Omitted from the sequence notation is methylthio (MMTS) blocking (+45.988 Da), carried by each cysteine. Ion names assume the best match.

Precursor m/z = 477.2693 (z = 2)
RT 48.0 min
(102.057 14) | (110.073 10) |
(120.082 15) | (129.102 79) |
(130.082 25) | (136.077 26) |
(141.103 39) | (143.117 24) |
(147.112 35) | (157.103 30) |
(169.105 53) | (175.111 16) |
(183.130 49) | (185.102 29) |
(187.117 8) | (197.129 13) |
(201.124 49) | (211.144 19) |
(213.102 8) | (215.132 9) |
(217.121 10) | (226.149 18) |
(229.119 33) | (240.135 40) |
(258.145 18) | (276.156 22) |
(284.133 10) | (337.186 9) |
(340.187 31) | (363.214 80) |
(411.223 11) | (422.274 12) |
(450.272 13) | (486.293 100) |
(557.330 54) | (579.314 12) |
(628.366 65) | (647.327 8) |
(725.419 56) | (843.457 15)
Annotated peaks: y1 at 147.112 | y2 at 276.156 | y4 at 486.293 | y5 at 557.330 | y6 at 628.366 | y7 at 725.419 | y7 2+ at 363.214 | b2 at 229.119 | y1-H2O at 129.102 | y2-H2O at 258.145 | a2 at 201.124 | internal PL at 211.144 | internal PAA at 240.135 | internal PAAP at 337.186 | internal PLE at 340.187 | internal APLE at 411.223 | internal PAAPL at 450.272 | internal PAAPLE at 579.314
What it could be:
1. IDPAAPLEK: 0.99
Modifications: none | Calculated mass: 952.5229 Da | Mass error: +1.2 ppm | Explained intensity: 62% | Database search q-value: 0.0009 | Measured neutral mass: 952.524 Da | Order not fixed by the main ion series: I1-D2, P6-L7

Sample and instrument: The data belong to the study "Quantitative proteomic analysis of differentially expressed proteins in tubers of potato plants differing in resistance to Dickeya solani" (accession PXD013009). Biological source: Solanum tuberosum. Experimental condition: material: tuber tissue. Cleaved with trypsin. For these measurements the instrument was Q Exactive.